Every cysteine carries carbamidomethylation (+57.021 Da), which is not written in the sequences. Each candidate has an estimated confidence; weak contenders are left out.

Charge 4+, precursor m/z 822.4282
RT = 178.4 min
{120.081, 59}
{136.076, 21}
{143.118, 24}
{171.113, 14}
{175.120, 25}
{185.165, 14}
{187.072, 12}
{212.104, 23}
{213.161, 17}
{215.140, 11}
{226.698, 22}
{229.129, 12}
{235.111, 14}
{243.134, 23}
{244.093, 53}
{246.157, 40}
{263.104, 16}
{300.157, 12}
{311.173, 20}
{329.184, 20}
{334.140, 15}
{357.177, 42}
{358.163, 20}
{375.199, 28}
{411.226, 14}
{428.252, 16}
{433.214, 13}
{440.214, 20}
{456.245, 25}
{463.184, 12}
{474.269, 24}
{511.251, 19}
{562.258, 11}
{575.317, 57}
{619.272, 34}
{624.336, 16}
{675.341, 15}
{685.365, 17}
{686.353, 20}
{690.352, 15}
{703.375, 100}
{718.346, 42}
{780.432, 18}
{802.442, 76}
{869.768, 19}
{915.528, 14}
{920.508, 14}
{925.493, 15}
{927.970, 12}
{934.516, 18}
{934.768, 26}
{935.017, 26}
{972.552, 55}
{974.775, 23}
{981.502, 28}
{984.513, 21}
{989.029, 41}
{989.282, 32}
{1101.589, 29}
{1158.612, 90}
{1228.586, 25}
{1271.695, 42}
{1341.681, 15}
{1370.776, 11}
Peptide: GGELVM[Dioxidation]VPNVEAILEDFAVLGEGLVQTVEAR (0.90)
Modified residues: dioxidation on M6
Calculated monoisotopic mass: 3285.6803 Da
Matched intensity: 77%
Backbone bonds with an ion: 20 of 30
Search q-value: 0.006
From protein: Nucleolar protein 6 (NOL6, Q9H6R4)
Protein positions: 1110-1140
Fragment assignments: Imm-F (120.081) | int. AV-28 (143.118) | int. AV (171.113) | y1 (175.120) | int. LV-28 (185.165) | int. GE (187.072) | int. PN (212.104) | int. LV (213.161) | int. EL-28 (215.140) | y2-17 (229.129) | int. VM[Dioxidation]-28 (235.111) | int. EL (243.134) | b3 (244.093) | y2 (246.157) | int. VM[Dioxidation] (263.104) | int. GEL (300.157) | int. VPN (311.173) | a4 (329.184) | int. DFA (334.140) | b4 (357.177) | int. LED (358.163) | y3 (375.199) | a5 (428.252) | int. PNVE (440.214) | b5 (456.245) | int. EDFA (463.184) | y4 (474.269) | int. PNVEA (511.251) | y5 (575.317) | b6 (619.272) | int. PNVEAI (624.336) | y6-18 (685.365) | y6-17 (686.353) | a7 (690.352) | y6 (703.375) | b7 (718.346) | y7 (802.442) | y8 (915.528) | y9 (972.552) | y10 (1101.589) | y11 (1158.612) | b12 (1228.586) | y12 (1271.695) | b13 (1341.681) | y13 (1370.776)

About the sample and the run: The sample was obtained from Homo sapiens. Recorded for this sample: strain: HEK293T; material: nuclear extract; extract: pull-down with biotinylated G4-containing core promoter DNA; treatment: TMPyP4; dose: 20 µM. The protease used was trypsin. For these measurements the instrument was Orbitrap Exploris 480 and fragmentation was done by HCD.